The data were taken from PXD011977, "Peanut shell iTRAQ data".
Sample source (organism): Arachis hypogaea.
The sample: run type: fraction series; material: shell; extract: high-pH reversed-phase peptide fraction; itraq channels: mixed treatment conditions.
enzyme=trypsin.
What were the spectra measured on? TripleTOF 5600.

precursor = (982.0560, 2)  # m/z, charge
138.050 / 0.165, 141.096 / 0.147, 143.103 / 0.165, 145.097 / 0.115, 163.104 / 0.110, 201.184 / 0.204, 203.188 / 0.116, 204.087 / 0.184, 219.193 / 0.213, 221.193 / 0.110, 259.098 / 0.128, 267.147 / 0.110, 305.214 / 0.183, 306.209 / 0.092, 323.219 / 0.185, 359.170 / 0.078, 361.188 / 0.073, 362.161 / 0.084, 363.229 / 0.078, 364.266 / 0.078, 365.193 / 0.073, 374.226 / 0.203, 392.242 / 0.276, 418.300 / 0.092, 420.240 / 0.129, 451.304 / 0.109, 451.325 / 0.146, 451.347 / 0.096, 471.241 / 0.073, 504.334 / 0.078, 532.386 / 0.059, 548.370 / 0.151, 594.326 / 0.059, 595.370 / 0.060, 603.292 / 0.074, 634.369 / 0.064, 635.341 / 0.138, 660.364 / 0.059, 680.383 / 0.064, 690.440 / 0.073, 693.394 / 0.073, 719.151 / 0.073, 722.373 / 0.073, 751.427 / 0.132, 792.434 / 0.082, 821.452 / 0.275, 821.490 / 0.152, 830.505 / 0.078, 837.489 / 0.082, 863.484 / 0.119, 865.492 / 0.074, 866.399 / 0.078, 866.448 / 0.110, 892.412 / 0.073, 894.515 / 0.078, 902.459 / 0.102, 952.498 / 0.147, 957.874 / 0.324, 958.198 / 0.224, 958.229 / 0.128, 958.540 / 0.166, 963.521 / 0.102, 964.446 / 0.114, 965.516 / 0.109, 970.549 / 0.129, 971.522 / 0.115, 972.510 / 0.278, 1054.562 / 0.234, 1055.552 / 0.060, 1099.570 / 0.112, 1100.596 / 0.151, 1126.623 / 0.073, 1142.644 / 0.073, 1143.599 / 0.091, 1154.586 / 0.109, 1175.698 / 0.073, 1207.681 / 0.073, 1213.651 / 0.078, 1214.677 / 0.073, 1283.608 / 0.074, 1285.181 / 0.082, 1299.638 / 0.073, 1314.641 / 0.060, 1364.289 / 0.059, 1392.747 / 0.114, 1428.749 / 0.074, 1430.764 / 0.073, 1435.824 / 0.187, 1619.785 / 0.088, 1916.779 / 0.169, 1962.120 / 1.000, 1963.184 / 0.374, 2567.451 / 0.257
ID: [iTRAQ8plex]-SPYVIFMPEGSK[iTRAQ8plex], good
PTMs: an iTRAQ 8-plex tag on the N-terminus and an iTRAQ 8-plex tag on K12
Chemical formula: C77[13C]14H143N19[15N]2O24S
Monoisotopic mass: 1962.0746 Da
Precursor mass error: +11.6 ppm
Share of listed intensity explained: 11%
Bond coverage: 7 of 11
Observed mass: 1962.097 Da
Explained peaks:
- tag ion, 305.214
- b1, 392.242
- y1, 451.325
- y3, 595.370
- b4, 751.427
- y5, 821.452
- y6, 952.498
- y7, 1099.570